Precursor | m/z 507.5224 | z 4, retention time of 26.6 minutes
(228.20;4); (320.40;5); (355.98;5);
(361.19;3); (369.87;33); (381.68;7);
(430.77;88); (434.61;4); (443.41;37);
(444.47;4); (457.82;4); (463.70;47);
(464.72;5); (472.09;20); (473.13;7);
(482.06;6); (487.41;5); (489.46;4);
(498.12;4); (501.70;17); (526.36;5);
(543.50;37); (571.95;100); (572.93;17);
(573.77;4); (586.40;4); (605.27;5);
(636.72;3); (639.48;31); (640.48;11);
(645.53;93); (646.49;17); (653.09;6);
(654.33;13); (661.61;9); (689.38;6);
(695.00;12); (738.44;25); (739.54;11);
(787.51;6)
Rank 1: KINLGIVFGGQSGEHEVSR (confidence 0.90)
Molecular formula: C88H143N27O28 | Precursor error: +0.4 ppm | Intensity explained: 80% | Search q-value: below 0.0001 | Source protein: D-alanine--D-alanine ligase (ddl, A0A6N2Z8H5) | Taxon: Eubacterium limosum | Measured neutral mass: 2026.060 Da | Residues whose order the peaks leave open: K1-G5, G10-E16, V17-R19
Assigned peaks: 320.40 -> b6++; 361.19 -> y3; 369.87 -> b7++; 430.77 -> y12+++; 443.41 -> b8++; 463.70 -> y13+++; 472.09 -> b9++; 501.70 -> y14+++; 526.36 -> b5; 543.50 -> y10++; 571.95 -> y11++; 639.48 -> b6; 640.48 -> b6 iso1; 645.53 -> y12++; 695.00 -> y13++; 738.44 -> b7; 739.54 -> b7 iso1

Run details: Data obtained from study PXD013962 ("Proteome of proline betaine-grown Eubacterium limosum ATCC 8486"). The origin of the sample is Eubacterium limosum. Anaerobic cultures harvested at OD600 0.45; cryogrinding, RIPA and urea/thiourea lysis, TCA precipitation, trypsin digestion; 2D LC (high-pH C18, 8 fractions, then low-pH C18) on Orbitrap Fusion with CID/ETD ion-trap MS2. Proteolytic enzyme: trypsin. Measurements were performed with Orbitrap Fusion as the instrument. Low-resolution MS/MS; allow 0.5 m/z on fragment masses.